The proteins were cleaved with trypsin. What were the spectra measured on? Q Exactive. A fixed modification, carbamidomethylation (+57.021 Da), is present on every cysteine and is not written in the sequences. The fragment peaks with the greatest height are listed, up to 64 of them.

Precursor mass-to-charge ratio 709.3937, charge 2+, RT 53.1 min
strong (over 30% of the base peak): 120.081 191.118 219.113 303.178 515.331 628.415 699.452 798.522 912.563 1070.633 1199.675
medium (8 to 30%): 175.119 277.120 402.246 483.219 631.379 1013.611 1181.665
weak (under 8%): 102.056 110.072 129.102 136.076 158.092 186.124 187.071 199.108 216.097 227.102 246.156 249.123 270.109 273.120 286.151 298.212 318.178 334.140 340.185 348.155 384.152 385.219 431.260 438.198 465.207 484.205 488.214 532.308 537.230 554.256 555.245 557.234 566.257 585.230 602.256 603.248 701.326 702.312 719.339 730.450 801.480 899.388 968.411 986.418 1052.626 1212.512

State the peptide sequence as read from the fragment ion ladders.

The precursor appears at m/z 709.3937 with charge 2+; its neutral mass is 1416.773 Da.

The y ions, taken from the C-terminus, build up from water plus a proton (19.018):
y1 175.119: +156.101 = R
y2 246.156: +71.037 = A
y3 303.178: +57.022 = G
y4 402.246: +99.068 = V
y5 515.331: +113.085 = L/I
y6 628.415: +113.084 = L/I
y7 699.452: +71.037 = A
y8 798.522: +99.070 = V
y9 912.563: +114.041 = N
y10 1013.611: +101.048 = T
y11 1070.633: +57.022 = G
y12 1199.675: +129.042 = E
End of the y ladder to MH+: 218.11 = possibly A + F

From the N-terminus, the b series, with one proton (1.007) as its origin:
b2 219.113: +218.106 = possibly A + F
b3 348.155: +129.042 = E
b ion 719.339: +371.184 = a gap, left open

So far the sequence reads <218.106>EGTNVALLVGAR, with masses in place of the unread parts. Mass does not tell L from I, so L stands for either.

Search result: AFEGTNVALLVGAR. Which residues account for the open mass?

The gap of 218.106 is AF, calculated 218.106.
The peptide's calculated mass is 1416.773 Da.

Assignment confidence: very strong, 99%
Explained peaks: 102.06 imm E, 120.08 imm F, 158.09 y1-NH3, 175.12 y1, 187.07 int(EG), 191.12 a2, 216.10 int(TN), 219.11 b2, 246.16 y2, 249.12 int(FE-CO), 273.12 int(GTN), 277.12 int(FE), 286.15 y3-NH3, 298.21 int(ALL), 303.18 y3, 334.14 int(FEG), 348.16 b3, 385.22 y4-NH3, 402.25 y4, 488.21 b5-H2O, 515.33 y5, 602.26 b6-H2O, 628.42 y6, 699.45 y7, 701.33 b7-H2O, 702.31 b7-NH3, 719.34 b7, 798.52 y8, 912.56 y9, 1013.61 y10, 1052.63 y11-H2O, 1070.63 y11, 1181.67 y12-H2O, 1199.68 y12